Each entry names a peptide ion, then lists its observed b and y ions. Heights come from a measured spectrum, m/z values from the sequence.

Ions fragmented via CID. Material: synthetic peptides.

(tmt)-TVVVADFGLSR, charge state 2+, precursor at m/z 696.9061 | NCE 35
- 331.218 = 7 <b(1)>
- 430.286 = 10 <b(2)>
- 432.257 = 1 <y(4)>
- 529.355 = 15 <b(3)>
- 579.325 = 100 <y(5)>
- 628.423 = 13 <b(4)>
- 699.460 = 2 <b(5)>
- 765.389 = 6 <y(7)>
- 814.487 = 85 <b(6)>
- 864.457 = 10 <y(8)>
- 961.556 = 2 <b(7)>
- 963.526 = 13 <y(9)>
- 1018.577 = 6 <b(8)>
- 1062.594 = 10 <y(10)>
- 1131.661 = 4 <b(9)>
- 1218.693 = 3 <b(10)>

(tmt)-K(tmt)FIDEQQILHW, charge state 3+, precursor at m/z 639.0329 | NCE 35
- 205.097 = 1 <y(1)>
- 294.218 = 1 <b(1)++>
- 342.156 = 20 <y(2)>
- 367.752 = 3 <b(2)++>
- 412.724 = 2 <y(6)++>
- 424.294 = 6 <b(3)++>
- 455.240 = 5 <y(3)>
- 481.807 = 44 <b(4)++>
- 546.329 = 13 <b(5)++>
- 568.324 = 2 <y(4)>
- 587.428 = 2 <b(1)>
- 610.358 = 11 <b(6)++>
- 674.387 = 79 <b(7)++>
- 730.929 = 97 <b(8)++>
- 787.471 = 100 <b(9)++>
- 847.581 = 1 <b(3)>
- 856.001 = 7 <b(10)++>
- 953.484 = 5 <y(7)>
- 962.608 = 2 <b(4)>
- 1068.511 = 1 <y(8)>
- 1219.709 = 1 <b(6)>

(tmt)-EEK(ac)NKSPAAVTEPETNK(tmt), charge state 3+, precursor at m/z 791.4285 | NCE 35
- 359.213 = 2 <b(1)>
- 360.708 = 2 <y(4)++>
- 376.276 = 9 <y(1)>
- 409.234 = 21 <y(5)++>
- 450.753 = 2 <b(5)++>
- 473.756 = 5 <y(6)++>
- 488.255 = 1 <b(2)>
- 490.319 = 6 <y(2)>
- 494.269 = 1 <b(6)++>
- 524.280 = 2 <y(7)++>
- 542.795 = 2 <b(7)++>
- 573.814 = 3 <y(8)++>
- 578.314 = 4 <b(8)++>
- 591.366 = 11 <y(3)>
- 609.332 = 2 <y(9)++>
- 613.833 = 8 <b(9)++>
- 644.851 = 3 <y(10)++>
- 658.361 = 8 <b(3)>
- 663.367 = 30 <b(10)++>
- 693.377 = 11 <y(11)++>
- 713.891 = 12 <b(11)++>
- 720.409 = 9 <y(4)>
- 736.893 = 4 <y(12)++>
- 772.404 = 7 <b(4)>
- 778.412 = 34 <b(12)++>
- 800.941 = 5 <y(13)++>
- 817.462 = 100 <y(5)>
- 826.938 = 4 <b(13)++>
- 857.962 = 2 <y(14)++>
- 891.460 = 4 <b(14)++>
- 900.499 = 5 <b(5)>
- 941.983 = 4 <b(15)++>
- 943.015 = 4 <y(15)++>
- 946.504 = 16 <y(6)>
- 987.531 = 9 <b(6)>
- 999.005 = 4 <b(16)++>
- 1007.536 = 2 <y(16)++>
- 1047.552 = 25 <y(7)>
- 1146.620 = 5 <y(8)>
- 1155.621 = 2 <b(8)>
- 1217.657 = 3 <y(9)>
- 1226.658 = 2 <b(9)>
- 1325.726 = 3 <b(10)>
- 1385.747 = 2 <y(11)>
- 1426.774 = 6 <b(11)>
- 1555.817 = 4 <b(12)>

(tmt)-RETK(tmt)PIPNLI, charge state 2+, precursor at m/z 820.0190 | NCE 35
- 386.271 = 7 <b(1)>
- 456.282 = 17 <y(4)>
- 515.314 = 6 <b(2)>
- 535.840 = 8 <b(5)++>
- 569.366 = 8 <y(5)>
- 592.382 = 62 <b(6)++>
- 616.362 = 3 <b(3)>
- 640.908 = 6 <b(7)++>
- 666.419 = 5 <y(6)>
- 697.930 = 100 <b(8)++>
- 754.472 = 73 <b(9)++>
- 973.620 = 15 <b(4)>
- 1023.676 = 5 <y(7)>
- 1070.672 = 1 <b(5)>
- 1124.724 = 8 <y(8)>
- 1183.756 = 43 <b(6)>
- 1253.767 = 4 <y(9)>
- 1394.852 = 2 <b(8)>

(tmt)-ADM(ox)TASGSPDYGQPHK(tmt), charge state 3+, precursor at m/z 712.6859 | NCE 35
- 257.171 = 10 <y(2)++>
- 305.697 = 46 <y(3)++>
- 376.276 = 31 <y(1)>
- 398.237 = 5 <y(5)++>
- 416.234 = 8 <b(2)>
- 479.769 = 28 <y(6)++>
- 513.335 = 15 <y(2)>
- 563.270 = 3 <b(3)>
- 585.809 = 26 <y(8)++>
- 610.387 = 100 <y(3)>
- 629.325 = 3 <y(9)++>
- 657.836 = 5 <y(10)++>
- 664.317 = 5 <b(4)>
- 701.352 = 10 <y(11)++>
- 735.354 = 10 <b(5)>
- 795.467 = 10 <y(5)>
- 822.386 = 5 <b(6)>
- 860.912 = 8 <y(14)++>
- 879.408 = 5 <b(7)>
- 880.891 = 5 <b(15)++>
- 958.531 = 3 <y(6)>
- 966.440 = 28 <b(8)>
- 1170.610 = 3 <y(8)>
- 1178.520 = 18 <b(10)>
- 1526.663 = 5 <b(13)>

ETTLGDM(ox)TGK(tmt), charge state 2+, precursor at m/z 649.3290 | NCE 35
- 231.098 = 3 <b(2)>
- 332.145 = 7 <b(3)>
- 376.276 = 14 <y(1)>
- 398.707 = 20 <y(5)++>
- 427.218 = 21 <y(6)++>
- 433.297 = 49 <y(2)>
- 445.229 = 7 <b(4)>
- 483.760 = 49 <y(7)++>
- 502.251 = 7 <b(5)>
- 534.345 = 100 <y(3)>
- 584.808 = 7 <y(9)++>
- 617.278 = 74 <b(6)>
- 681.380 = 23 <y(4)>
- 764.313 = 6 <b(7)>
- 796.407 = 22 <y(5)>
- 853.429 = 87 <y(6)>
- 865.361 = 6 <b(8)>
- 922.382 = 3 <b(9)>
- 966.513 = 8 <y(7)>
- 1067.560 = 8 <y(8)>

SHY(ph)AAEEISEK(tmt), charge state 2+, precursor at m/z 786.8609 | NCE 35
- 225.098 = 8 <b(2)>
- 370.126 = 1 <b(6)++>
- 376.276 = 40 <y(1)>
- 417.742 = 2 <y(5)++>
- 468.128 = 39 <b(3)>
- 482.263 = 1 <y(6)++>
- 491.189 = 1 <b(8)++>
- 505.318 = 26 <y(2)>
- 534.705 = 1 <b(9)++>
- 539.165 = 32 <b(4)>
- 553.301 = 2 <y(8)++>
- 592.350 = 100 <y(3)>
- 599.227 = 1 <b(10)++>
- 610.202 = 29 <b(5)>
- 674.815 = 7 <y(9)++>
- 705.434 = 49 <y(4)>
- 739.245 = 71 <b(6)>
- 743.345 = 23 <y(10)++>
- 834.477 = 36 <y(5)>
- 868.287 = 32 <b(7)>
- 963.520 = 33 <y(6)>
- 981.371 = 38 <b(8)>
- 1034.557 = 21 <y(7)>
- 1068.403 = 4 <b(9)>
- 1105.594 = 21 <y(8)>
- 1197.446 = 4 <b(10)>
- 1348.624 = 8 <y(9)>

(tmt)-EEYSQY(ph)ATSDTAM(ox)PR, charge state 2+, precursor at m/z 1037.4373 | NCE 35
- 359.213 = 14 <b(1)>
- 397.179 = 3 <y(7)++>
- 419.207 = 4 <y(3)>
- 447.703 = 2 <y(8)++>
- 483.221 = 4 <y(9)++>
- 488.255 = 29 <b(2)>
- 490.244 = 16 <y(4)>
- 591.292 = 42 <y(5)>
- 604.736 = 2 <y(10)++>
- 651.319 = 25 <b(3)>
- 668.766 = 6 <y(11)++>
- 706.319 = 13 <y(6)>
- 712.282 = 3 <y(12)++>
- 738.351 = 21 <b(4)>
- 793.351 = 14 <y(7)>
- 793.813 = 15 <y(13)++>
- 858.335 = 9 <y(14)++>
- 866.409 = 21 <b(5)>
- 894.399 = 17 <y(8)>
- 965.436 = 100 <y(9)>
- 1109.439 = 9 <b(6)>
- 1180.476 = 14 <b(7)>
- 1208.465 = 13 <y(10)>
- 1281.524 = 12 <b(8)>
- 1336.524 = 2 <y(11)>
- 1368.556 = 2 <b(9)>
- 1423.556 = 13 <y(12)>
- 1483.583 = 59 <b(10)>
- 1584.630 = 4 <b(11)>
- 1586.619 = 14 <y(13)>
- 1655.668 = 2 <b(12)>
- 1715.662 = 4 <y(14)>
- 1802.703 = 14 <b(13)>
- 1899.756 = 4 <b(14)>

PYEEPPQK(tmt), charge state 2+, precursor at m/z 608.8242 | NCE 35
- 261.123 = 11 <b(2)>
- 349.724 = 41 <y(4)++>
- 376.276 = 10 <y(1)>
- 390.166 = 10 <b(3)>
- 414.245 = 2 <y(5)++>
- 478.766 = 3 <y(6)++>
- 504.334 = 3 <y(2)>
- 519.209 = 52 <b(4)>
- 560.298 = 5 <y(7)++>
- 601.387 = 21 <y(3)>
- 616.261 = 2 <b(5)>
- 698.440 = 100 <y(4)>
- 713.314 = 1 <b(6)>
- 827.482 = 10 <y(5)>
- 841.373 = 3 <b(7)>
- 956.525 = 7 <y(6)>

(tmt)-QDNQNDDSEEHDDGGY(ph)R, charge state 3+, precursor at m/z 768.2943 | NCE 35
- 266.599 = 2 <y(4)++>
- 324.113 = 2 <y(5)++>
- 358.229 = 14 <b(1)>
- 381.626 = 2 <y(6)++>
- 418.149 = 2 <y(2)>
- 450.156 = 39 <y(7)++>
- 473.256 = 44 <b(2)>
- 475.170 = 9 <y(3)>
- 514.677 = 12 <y(8)++>
- 532.192 = 100 <y(4)>
- 579.198 = 1 <y(9)++>
- 587.299 = 16 <b(3)>
- 622.714 = 47 <y(10)++>
- 647.219 = 59 <y(5)>
- 680.228 = 44 <y(11)++>
- 715.357 = 26 <b(4)>
- 737.741 = 21 <y(12)++>
- 762.245 = 12 <y(6)>
- 771.319 = 2 <b(11)++>
- 794.763 = 2 <y(13)++>
- 828.832 = 34 <b(12)++>
- 829.400 = 39 <b(5)>
- 858.792 = 2 <y(14)++>
- 886.346 = 92 <b(13)++>
- 899.304 = 36 <y(7)>
- 914.856 = 2 <b(14)++>
- 915.814 = 27 <y(15)++>
- 943.367 = 9 <b(15)++>
- 944.427 = 48 <b(6)>
- 973.327 = 4 <y(16)++>
- 1028.347 = 4 <y(8)>
- 1059.454 = 60 <b(7)>
- 1064.882 = 9 <b(16)++>
- 1146.486 = 10 <b(8)>
- 1157.390 = 2 <y(9)>
- 1244.422 = 3 <y(10)>
- 1275.529 = 19 <b(9)>
- 1359.448 = 4 <y(11)>
- 1404.571 = 24 <b(10)>
- 1474.475 = 2 <y(12)>

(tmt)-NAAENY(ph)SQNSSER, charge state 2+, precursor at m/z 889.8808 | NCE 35
- 304.162 = 7 <y(2)>
- 344.213 = 58 <b(1)>
- 360.667 = 2 <y(6)++>
- 391.194 = 13 <y(3)>
- 415.250 = 76 <b(2)>
- 478.226 = 42 <y(4)>
- 486.287 = 81 <b(3)>
- 592.269 = 30 <y(5)>
- 615.330 = 100 <b(4)>
- 682.759 = 2 <y(11)++>
- 720.327 = 21 <y(6)>
- 729.373 = 43 <b(5)>
- 807.359 = 48 <y(7)>
- 972.403 = 53 <b(6)>
- 1050.389 = 22 <y(8)>
- 1059.435 = 6 <b(7)>
- 1164.432 = 86 <y(9)>
- 1187.493 = 26 <b(8)>
- 1293.474 = 8 <y(10)>
- 1301.536 = 36 <b(9)>
- 1364.511 = 62 <y(11)>
- 1388.568 = 4 <b(10)>
- 1435.549 = 49 <y(12)>
- 1604.643 = 46 <b(12)>